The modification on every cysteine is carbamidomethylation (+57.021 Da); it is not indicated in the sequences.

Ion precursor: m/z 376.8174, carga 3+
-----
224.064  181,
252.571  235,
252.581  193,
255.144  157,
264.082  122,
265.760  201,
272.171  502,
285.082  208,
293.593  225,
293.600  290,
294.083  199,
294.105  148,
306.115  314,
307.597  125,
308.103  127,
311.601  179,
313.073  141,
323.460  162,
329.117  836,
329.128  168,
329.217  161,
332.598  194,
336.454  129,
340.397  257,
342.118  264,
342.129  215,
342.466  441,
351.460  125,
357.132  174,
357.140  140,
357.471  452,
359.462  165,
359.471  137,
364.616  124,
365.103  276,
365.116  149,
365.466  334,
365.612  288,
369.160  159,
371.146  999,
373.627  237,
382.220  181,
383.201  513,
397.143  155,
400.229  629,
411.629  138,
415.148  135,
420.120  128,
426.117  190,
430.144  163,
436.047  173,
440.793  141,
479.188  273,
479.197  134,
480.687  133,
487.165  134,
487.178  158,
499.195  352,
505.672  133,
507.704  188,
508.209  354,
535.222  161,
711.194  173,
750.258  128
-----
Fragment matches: y2 (272.171), y3 (400.229), y8++ (479.188), y9++ (507.704), y2-NH3 (255.144), y3-H2O (382.220), y3-NH3 (383.201), y7-NH3++ (397.143), y9-NH3++ (499.195), b7-H2O (711.194), precursor-NH3+++ (371.146)
First choice: NGFAGEDQPR with a calcium ion in place of two protons (+37.947 Da) (unlocalised)
Assignment confidence: toss-up, 40%
Neutral mass: 1127.430 Da

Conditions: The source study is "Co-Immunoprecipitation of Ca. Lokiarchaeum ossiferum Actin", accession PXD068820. Taxon: Candidatus Lokiarchaeum ossiferum. Experimental condition: material: formaldehyde-crosslinked cell lysate; treatment: anti-Lokiactin antibody pull-down; extract: immunoprecipitation, on-bead digest. Protease: trypsin. Measured on timsTOF HT.